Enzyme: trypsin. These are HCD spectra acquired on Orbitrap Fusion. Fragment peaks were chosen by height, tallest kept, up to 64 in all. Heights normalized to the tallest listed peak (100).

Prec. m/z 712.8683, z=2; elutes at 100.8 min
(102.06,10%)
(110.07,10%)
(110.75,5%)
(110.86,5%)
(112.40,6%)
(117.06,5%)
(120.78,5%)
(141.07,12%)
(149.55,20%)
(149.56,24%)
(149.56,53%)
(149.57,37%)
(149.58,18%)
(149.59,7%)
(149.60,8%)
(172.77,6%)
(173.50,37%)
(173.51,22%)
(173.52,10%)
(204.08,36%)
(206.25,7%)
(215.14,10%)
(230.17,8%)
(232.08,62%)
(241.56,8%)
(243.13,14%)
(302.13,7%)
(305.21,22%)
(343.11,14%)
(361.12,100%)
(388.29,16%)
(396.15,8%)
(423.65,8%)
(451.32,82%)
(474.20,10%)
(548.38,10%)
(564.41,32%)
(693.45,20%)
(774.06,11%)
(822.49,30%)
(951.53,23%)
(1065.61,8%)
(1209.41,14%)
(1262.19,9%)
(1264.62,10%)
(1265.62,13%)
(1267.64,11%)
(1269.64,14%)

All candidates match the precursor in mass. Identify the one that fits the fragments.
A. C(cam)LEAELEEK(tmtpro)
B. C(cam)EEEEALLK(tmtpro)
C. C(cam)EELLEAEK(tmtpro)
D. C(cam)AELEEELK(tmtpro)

Answer D: C(cam)AELEEELK(tmtpro). Per candidate, the matched b and y ions number 4 for A, 2 for B, 1 for C and 8 for D.

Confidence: high, 99%
Annotation: 102.06 imm. E | 204.08 a2 | 215.14 internal-EL-CO | 232.08 b2 | 243.13 internal-EL | 305.21 cleaved tag | 343.11 b3-H2O | 361.12 b3 | 451.32 y1 | 474.20 b4 | 564.41 y2 | 693.45 y3 | 822.49 y4 | 951.53 y5